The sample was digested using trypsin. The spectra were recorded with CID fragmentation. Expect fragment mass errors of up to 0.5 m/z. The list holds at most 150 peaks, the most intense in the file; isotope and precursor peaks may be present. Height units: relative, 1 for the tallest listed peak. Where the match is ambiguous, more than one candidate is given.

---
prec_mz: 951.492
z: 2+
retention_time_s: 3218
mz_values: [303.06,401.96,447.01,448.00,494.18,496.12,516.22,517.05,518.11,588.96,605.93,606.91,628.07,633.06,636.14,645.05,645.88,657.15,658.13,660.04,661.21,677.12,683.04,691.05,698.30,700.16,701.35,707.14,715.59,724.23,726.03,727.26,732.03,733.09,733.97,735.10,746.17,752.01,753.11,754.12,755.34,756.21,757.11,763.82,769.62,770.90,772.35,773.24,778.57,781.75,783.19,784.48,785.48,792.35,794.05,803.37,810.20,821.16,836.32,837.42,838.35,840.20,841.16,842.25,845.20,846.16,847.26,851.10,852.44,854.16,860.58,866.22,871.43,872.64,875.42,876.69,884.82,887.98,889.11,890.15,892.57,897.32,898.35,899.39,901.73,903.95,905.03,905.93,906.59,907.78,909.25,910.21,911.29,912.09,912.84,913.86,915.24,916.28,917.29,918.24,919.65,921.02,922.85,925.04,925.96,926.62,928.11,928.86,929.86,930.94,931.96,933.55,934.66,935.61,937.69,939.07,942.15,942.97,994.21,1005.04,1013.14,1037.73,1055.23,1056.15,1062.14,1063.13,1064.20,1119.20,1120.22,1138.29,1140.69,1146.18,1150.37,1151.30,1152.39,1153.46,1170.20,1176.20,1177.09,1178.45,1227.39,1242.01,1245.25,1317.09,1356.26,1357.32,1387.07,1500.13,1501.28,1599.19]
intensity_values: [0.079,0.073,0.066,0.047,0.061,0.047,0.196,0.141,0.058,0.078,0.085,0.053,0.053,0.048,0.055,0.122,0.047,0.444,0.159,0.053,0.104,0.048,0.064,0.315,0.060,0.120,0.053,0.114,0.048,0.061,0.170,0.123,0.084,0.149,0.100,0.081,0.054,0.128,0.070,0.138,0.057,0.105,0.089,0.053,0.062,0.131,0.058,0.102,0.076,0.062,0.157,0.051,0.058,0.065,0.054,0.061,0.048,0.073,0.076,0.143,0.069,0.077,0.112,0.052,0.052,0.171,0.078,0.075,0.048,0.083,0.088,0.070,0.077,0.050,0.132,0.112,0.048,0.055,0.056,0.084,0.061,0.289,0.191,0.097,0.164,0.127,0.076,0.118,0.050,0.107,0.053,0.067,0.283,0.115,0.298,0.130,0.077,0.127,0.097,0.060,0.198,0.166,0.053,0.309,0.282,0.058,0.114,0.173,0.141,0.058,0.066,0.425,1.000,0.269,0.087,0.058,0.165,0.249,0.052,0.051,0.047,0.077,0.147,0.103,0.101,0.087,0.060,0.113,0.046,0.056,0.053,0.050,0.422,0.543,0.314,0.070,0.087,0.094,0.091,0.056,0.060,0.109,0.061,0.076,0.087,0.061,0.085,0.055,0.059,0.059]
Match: VAYIVDADTGGGGPLNVQR
Conf.: 0.99
Chemical formula: C82H132N24O28; Intensity explained: 13%; Order not shown by the fragments: V1-I4, V5-D6, T9-G10, P14-L15, Q18-R19
Assigned peaks:
y2	303.06
y3	401.96
b4	447.01
y4	516.22
b6	661.21
y6	726.03
b7	732.03
y7	783.19
y8	840.20
y9	897.32
y9 isotope	898.35
prec-H2O++	942.15
y11	1055.23
y11 isotope	1056.15
b12	1119.20
b12 isotope	1120.22
b13	1176.20